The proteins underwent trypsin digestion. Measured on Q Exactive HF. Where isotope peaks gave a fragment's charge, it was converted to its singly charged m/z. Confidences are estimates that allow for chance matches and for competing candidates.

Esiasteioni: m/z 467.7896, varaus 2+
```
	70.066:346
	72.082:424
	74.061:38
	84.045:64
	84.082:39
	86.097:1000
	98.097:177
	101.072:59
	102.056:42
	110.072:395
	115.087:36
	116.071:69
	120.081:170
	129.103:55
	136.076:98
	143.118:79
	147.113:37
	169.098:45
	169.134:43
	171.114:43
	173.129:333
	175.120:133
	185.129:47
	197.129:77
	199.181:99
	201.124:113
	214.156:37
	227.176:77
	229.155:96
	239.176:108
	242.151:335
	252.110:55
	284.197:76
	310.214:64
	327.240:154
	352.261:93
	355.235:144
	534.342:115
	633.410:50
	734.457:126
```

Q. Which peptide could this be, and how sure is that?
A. SLTVFLVR, probability 95%

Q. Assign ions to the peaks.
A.
* 86.10 = imm L/I
* 72.08 = imm V
* 173.13 = a2
* 120.08 = imm F
* 175.12 = y1
* 734.46 = y6
* 534.34 = y4
* 201.12 = b2
* 633.41 = y5
* 74.06 = imm T

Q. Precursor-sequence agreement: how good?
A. Theoretical m/z = 467.7897, thus error = -0.1 ppm.

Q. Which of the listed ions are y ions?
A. y1, y4, y5 and y6.

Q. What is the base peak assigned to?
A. At m/z 86.097: imm L/I, corresponding to the immonium ion of leucine or isoleucine.

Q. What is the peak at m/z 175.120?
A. m/z 175.120 is assigned as y1, that is, the last residue (R), charge 1+.